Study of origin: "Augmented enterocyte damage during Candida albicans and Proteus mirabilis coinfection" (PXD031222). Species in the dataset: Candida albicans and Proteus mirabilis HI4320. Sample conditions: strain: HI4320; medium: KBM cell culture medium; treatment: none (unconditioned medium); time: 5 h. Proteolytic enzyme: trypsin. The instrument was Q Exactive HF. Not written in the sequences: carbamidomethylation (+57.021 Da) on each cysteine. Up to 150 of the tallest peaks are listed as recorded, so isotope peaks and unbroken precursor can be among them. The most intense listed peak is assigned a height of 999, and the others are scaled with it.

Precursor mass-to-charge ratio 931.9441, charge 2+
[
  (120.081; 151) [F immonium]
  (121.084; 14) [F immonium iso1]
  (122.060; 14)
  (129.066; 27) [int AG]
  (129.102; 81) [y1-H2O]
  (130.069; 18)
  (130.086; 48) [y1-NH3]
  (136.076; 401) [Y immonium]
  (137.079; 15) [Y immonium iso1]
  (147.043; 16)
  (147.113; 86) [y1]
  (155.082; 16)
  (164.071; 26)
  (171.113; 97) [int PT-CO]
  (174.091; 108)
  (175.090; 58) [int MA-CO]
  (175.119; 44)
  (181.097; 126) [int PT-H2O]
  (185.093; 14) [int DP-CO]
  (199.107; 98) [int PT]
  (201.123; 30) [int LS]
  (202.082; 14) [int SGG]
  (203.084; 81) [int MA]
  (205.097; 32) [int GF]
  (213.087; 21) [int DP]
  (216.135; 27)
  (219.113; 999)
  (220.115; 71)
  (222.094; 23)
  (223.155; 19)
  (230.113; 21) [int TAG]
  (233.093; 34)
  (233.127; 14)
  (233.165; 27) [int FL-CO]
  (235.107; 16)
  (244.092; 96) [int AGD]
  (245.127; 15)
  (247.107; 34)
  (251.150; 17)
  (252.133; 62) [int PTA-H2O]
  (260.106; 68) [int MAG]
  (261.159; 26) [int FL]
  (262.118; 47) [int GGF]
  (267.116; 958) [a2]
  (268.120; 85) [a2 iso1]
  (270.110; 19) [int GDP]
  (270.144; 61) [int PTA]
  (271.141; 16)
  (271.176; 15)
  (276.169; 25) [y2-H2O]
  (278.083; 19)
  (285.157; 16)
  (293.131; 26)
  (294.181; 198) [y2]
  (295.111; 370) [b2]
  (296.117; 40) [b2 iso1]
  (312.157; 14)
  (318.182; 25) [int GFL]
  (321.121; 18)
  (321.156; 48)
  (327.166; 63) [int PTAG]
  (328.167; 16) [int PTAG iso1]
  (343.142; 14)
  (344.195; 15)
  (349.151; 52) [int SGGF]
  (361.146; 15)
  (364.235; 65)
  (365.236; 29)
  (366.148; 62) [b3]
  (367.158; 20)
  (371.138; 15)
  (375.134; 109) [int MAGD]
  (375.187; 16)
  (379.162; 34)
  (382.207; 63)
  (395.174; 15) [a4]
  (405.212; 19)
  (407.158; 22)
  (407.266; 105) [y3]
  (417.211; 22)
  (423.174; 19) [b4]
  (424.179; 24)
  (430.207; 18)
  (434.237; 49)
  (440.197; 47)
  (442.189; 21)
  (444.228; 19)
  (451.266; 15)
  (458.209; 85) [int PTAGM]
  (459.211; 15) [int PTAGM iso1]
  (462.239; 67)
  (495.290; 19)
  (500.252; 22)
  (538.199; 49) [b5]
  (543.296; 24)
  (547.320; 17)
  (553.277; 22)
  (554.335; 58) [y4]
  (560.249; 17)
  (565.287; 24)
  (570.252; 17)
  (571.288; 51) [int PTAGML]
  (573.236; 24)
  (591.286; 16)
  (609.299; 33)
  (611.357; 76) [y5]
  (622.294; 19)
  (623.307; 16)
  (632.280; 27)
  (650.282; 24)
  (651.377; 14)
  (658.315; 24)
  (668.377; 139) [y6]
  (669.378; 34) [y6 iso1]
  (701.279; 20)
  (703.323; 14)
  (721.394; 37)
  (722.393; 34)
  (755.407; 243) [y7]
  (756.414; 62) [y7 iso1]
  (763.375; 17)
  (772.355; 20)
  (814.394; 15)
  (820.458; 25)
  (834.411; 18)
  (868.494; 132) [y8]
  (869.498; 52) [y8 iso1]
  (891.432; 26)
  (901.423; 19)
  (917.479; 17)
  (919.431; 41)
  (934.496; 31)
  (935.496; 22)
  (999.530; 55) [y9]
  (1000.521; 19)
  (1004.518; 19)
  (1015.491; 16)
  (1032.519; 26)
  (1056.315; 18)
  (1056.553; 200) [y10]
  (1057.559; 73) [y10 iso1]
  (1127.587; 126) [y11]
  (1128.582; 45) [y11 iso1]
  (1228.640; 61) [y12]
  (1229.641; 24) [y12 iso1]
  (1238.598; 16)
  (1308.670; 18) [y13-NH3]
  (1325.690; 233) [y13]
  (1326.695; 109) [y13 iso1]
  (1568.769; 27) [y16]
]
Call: YMAGDPTAGMLSGGFLFK
Conf.: almost certain, 99%
Other candidates: none
PTMs: none; Chemical formula: C85H127N19O24S2; Mass error: -0.3 ppm; Explained intensity: 66%; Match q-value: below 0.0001; Taxon: Proteus mirabilis; Neutral mass: 1861.874 Da